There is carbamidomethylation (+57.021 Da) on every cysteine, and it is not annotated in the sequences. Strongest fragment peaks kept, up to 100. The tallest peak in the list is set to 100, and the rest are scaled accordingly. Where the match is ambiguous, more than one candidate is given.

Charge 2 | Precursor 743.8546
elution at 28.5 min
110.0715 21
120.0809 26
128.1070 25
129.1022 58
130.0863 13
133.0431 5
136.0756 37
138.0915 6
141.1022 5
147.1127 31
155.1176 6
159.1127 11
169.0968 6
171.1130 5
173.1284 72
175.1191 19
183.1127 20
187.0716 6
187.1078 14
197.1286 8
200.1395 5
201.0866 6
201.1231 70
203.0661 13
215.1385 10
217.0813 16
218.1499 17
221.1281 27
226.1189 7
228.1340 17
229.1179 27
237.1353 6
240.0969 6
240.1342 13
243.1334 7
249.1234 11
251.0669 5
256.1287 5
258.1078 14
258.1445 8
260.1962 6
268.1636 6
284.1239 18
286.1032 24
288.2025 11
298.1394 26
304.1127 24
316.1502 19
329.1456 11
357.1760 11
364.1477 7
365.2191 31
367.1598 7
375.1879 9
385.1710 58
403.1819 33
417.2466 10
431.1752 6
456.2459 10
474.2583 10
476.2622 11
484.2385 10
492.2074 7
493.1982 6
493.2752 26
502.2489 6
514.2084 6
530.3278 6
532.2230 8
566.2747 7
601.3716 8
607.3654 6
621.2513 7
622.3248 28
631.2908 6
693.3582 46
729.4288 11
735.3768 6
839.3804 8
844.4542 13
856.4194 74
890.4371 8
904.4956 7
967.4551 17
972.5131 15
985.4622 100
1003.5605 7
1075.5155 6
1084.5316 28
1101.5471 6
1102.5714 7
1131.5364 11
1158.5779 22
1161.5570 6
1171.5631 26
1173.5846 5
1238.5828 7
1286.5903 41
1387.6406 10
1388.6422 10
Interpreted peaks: 147.1127 [y1], 218.1499 [y2], 365.2191 [y3], 493.2752 [y4], 622.3248 [y5], 693.3582 [y6], 856.4194 [y7], 985.4622 [y8], 1084.5316 [y9], 1171.5631 [y10], 1286.5903 [y11], 1387.6406 [y12], 201.1231 [b2], 316.1502 [b3], 403.1819 [b4], 502.2489 [b5], 631.2908 [b6], 129.1022 [y1-H2O], 130.0863 [y1-NH3], 200.1395 [y2-H2O], 967.4551 [y8-H2O], 183.1127 [b2-H2O], 298.1394 [b3-H2O], 385.1710 [b4-H2O], 484.2385 [b5-H2O], 173.1284 [a2], 375.1879 [a4], 474.2583 [a5], 159.1127 [int. SV-CO], 169.0968 [int. SV-H2O], 187.1078 [int. SV], 201.0866 [int. AE], 203.0661 [int. DS], 217.0813 [int. TD], 229.1179 [int. VE], 240.0969 [int. EQ-H2O], 258.1078 [int. EQ], 286.1032 [int. TDS-H2O], 304.1127 [int. TDS], 329.1456 [int. AEQ], 364.1477 [int. EYA], 431.1752 [int. DSVE], 492.2074 [int. YAEQ], 120.0809 [immonium F], 136.0756 [immonium Y], 1388.6422 [y12 13C]
Likeliest peptide: VTDSVEYAEQFAK, high
Elemental formula: C66H99N15O24
Calculated monoisotopic mass: 1485.6987 Da
Error: -2.8 ppm
Intensity explained: 69%
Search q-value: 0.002
Precursor neutral mass: 1485.695 Da
Peptide ends: one end was not made by the enzyme

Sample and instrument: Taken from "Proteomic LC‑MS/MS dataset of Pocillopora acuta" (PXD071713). Sample organism: Pocillopora acuta. The sample: material: whole larvae (pool of 10); time: stage 4 settler. The protease used was trypsin. Mass spectrometer Q Exactive HF, fragmentation HCD.